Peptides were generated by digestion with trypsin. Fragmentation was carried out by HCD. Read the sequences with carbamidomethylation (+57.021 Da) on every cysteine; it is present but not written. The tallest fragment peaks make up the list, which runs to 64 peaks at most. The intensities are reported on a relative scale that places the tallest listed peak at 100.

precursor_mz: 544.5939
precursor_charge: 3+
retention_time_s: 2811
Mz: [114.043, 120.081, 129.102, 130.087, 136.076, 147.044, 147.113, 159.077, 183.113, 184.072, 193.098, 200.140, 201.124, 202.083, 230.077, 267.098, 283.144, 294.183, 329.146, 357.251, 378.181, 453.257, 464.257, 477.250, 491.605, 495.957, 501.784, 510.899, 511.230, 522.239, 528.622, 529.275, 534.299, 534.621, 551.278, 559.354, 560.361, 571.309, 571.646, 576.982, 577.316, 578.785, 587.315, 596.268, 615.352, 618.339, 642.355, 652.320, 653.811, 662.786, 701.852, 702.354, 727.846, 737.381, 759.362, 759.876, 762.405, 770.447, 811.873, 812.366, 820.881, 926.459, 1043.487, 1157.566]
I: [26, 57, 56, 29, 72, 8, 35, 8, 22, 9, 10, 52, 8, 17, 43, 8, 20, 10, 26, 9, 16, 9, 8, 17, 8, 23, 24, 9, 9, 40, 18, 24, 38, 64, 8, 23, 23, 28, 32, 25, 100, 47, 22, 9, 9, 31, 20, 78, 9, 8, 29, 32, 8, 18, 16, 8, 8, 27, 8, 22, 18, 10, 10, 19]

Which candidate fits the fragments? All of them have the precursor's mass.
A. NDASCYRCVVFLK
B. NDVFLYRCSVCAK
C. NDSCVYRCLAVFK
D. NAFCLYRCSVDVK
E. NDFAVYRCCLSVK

Best fit: B

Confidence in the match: confident
Ions assigned:
- 652.320: y10²⁺
- 136.076: immonium Y
- 120.081: immonium F
- 129.102: y1-H2O
- 200.140: y2-H2O
- 578.785: y9²⁺
- 230.077: b2
- 522.239: y8²⁺
- 147.113: y1
- 702.354: y11²⁺+i
- 701.852: y11²⁺
- 130.087: y1-NH3
- 329.146: b3
- 202.083: a2
- 477.250: y4
- 759.362: y12²⁺
- 378.181: y3
- 1043.487: y8
- 201.124: y2-NH3